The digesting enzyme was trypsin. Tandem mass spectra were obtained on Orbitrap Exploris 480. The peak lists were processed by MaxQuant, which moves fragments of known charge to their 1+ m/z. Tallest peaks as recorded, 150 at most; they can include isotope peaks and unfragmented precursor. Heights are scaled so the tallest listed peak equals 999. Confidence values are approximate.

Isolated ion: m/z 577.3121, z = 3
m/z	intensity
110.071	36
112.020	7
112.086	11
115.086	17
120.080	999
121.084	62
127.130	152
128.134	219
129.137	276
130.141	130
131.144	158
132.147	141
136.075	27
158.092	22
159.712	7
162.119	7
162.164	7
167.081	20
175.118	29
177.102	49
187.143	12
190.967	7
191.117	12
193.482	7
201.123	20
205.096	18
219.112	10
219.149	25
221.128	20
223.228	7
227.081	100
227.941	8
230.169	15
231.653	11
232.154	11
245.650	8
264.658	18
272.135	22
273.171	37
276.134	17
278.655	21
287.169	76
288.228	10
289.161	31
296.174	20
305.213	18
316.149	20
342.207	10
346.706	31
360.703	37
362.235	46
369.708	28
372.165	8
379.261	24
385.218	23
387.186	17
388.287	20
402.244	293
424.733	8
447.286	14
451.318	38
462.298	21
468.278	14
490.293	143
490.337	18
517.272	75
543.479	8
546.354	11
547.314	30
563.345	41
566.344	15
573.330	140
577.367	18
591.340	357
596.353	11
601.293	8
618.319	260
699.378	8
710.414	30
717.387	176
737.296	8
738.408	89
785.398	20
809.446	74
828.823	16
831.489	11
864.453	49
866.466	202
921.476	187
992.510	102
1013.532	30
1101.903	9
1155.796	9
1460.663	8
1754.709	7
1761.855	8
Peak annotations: 175.118 -> y1, 289.161 -> y3, 402.244 -> y4, 517.272 -> y5, 618.319 -> y6, 717.387 -> y7, 864.453 -> y8, 921.476 -> y9, 992.510 -> y10, 362.235 -> b1, 490.293 -> b2, 591.340 -> b3, 738.408 -> b4, 809.446 -> b5, 866.466 -> b6, 1013.532 -> b7, 158.092 -> y1-NH3, 272.135 -> y3-NH3, 385.218 -> y4-NH3, 601.293 -> y6-NH3, 699.378 -> y7-H2O, 573.330 -> b3-H2O, 462.298 -> a2, 563.345 -> a3, 710.414 -> a4, 177.102 -> GF-CO internal, 191.117 -> FA-CO internal, 201.123 -> VT internal, 205.096 -> GF internal, 219.112 -> FA internal, 276.134 -> FAG internal, 316.149 -> VTD internal, 387.186 -> TDLG internal, 112.086 -> imm. R-NH3, 120.080 -> imm. F, 305.213 -> cleaved tag, 127.130 -> reporter ion, 128.134 -> reporter ion, 129.137 -> reporter ion, 130.141 -> reporter ion, 131.144 -> reporter ion, 132.147 -> reporter ion, 121.084 -> imm. F isotope
Best candidate: (tmtpro)-GQTFAGFVTDLGGR
Estimated confidence: 99%
Modified residues: a TMTpro tag on the N-terminus; Precursor mass error: +1.4 ppm; Share of listed intensity explained: 83%; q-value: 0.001; Neutral mass: 1728.914 Da; Stretches of unproven order: none